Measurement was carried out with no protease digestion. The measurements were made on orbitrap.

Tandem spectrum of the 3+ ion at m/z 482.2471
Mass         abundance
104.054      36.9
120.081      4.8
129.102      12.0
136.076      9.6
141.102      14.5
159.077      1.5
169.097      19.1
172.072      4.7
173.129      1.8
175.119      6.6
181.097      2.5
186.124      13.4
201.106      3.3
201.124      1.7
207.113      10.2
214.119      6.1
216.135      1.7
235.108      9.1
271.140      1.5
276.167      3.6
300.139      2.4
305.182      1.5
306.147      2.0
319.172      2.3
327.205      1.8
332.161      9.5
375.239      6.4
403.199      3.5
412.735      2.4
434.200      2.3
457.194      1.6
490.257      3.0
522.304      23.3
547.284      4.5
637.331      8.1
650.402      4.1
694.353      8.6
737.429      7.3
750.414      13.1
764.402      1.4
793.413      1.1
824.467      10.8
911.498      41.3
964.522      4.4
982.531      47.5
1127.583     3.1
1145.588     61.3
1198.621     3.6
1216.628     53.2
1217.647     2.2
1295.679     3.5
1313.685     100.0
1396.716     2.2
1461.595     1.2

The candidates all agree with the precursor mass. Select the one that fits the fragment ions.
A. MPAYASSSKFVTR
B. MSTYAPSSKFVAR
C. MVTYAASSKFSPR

Candidate A, MPAYASSSKFVTR.

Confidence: almost certain
Fragment annotation:
104.054,M immonium
120.081,F immonium
136.076,Y immonium
141.102,int. PA-CO
159.077,int. AS
169.097,int. PA
173.129,int. VT-CO
175.119,y1
201.106,a2
201.124,int. VT
207.113,int. AY-CO
216.135,int. SK
235.108,int. AY
276.167,y2
300.139,b3
306.147,int. AYA
332.161,int. PAY
375.239,y3
403.199,int. PAYA
412.735,y7²⁺
522.304,y4
650.402,y5
737.429,y6
824.467,y7
911.498,y8
964.522,y9-H2O
982.531,y9
1127.583,y10-H2O
1145.588,y10
1198.621,y11-H2O
1216.628,y11
1295.679,y12-H2O
1313.685,y12